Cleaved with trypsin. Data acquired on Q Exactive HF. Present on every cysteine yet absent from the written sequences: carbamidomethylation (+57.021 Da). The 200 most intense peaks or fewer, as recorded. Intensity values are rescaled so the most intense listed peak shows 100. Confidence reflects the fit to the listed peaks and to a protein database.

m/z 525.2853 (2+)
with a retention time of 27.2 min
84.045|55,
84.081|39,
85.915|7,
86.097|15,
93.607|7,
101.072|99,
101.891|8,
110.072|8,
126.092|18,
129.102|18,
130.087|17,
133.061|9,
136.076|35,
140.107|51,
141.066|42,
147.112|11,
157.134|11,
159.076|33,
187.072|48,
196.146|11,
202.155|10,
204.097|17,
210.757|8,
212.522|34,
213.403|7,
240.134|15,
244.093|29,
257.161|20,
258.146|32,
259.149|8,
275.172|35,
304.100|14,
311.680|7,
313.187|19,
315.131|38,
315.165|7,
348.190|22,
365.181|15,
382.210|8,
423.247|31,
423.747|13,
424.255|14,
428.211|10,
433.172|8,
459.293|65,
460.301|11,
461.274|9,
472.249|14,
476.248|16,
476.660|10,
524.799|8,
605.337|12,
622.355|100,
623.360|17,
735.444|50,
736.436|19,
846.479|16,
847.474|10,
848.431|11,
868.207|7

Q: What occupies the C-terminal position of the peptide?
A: Residue: lysine (K).

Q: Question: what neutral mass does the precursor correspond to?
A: Taking the proton mass 1.00728 off the m/z and then multiplying by 2 gives 1048.556 Da.

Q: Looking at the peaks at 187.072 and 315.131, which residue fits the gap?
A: Peak-to-peak difference 128.059; matches glutamine (Q), residue mass 128.059.

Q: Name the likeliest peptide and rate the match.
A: ADQLYK(+56.03)QK
Chance of being right: 90%

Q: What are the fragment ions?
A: y(4) = 622.355 | imm Q = 101.072 | y(3) = 459.293 | imm Q-NH3 = 84.045 | y(5) = 735.444 | b(2) = 187.072 | imm K-NH3 = 84.081 | b(3) = 315.131 | imm Y = 136.076 | y(2) = 275.172 | a(2) = 159.076 | y(2)-NH3 = 258.146 | internal-DQ = 244.093 | internal-YK(+56.03) = 348.190 | y(2)-H2O = 257.161 | internal-K(+56.03)Q = 313.187 | y(1)-H2O = 129.102 | y(4) 13C = 623.360 | y(1)-NH3 = 130.087 | y(6)-NH3 = 846.479 | internal-YK(+56.03)Q = 476.248 | imm L/I = 86.097 | y(4)-NH3 = 605.337 | y(1) = 147.112 | b(4) = 428.211 | internal-LYK(+56.03) = 461.274 | y(2)-NH3 13C = 259.149 | y(4)^2+ = 311.680